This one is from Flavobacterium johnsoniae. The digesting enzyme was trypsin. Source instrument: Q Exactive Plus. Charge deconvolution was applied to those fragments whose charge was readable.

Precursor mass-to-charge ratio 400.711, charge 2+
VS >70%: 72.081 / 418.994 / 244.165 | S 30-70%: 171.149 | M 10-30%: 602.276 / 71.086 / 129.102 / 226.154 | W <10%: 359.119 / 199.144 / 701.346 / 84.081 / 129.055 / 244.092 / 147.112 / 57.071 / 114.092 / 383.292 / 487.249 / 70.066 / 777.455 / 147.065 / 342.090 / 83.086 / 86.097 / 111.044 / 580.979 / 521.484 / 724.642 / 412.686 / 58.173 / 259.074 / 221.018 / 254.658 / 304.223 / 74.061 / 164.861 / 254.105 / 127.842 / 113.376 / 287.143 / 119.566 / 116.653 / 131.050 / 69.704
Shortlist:
  VVDQDPK (0.98)
PTMs: none | Chemical formula: C34H57N9O13 | Theoretical neutral mass: 799.4076 Da | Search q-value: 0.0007 | Taxon: Flavobacterium johnsoniae | Measured neutral mass: 799.407 Da | Order taken from the database: Q4-D5
Peaks accounted for: 72.081 = V immonium; 244.165 = y2; 171.149 = a2; 602.276 = y5; 129.102 = y1-H2O; 226.154 = y2-H2O; 359.119 = int(DQD); 199.144 = b2; 701.346 = y6; 84.081 = K-NH3 immonium; 244.092 = int(DQ); 147.112 = y1; 487.249 = y4; 70.066 = P immonium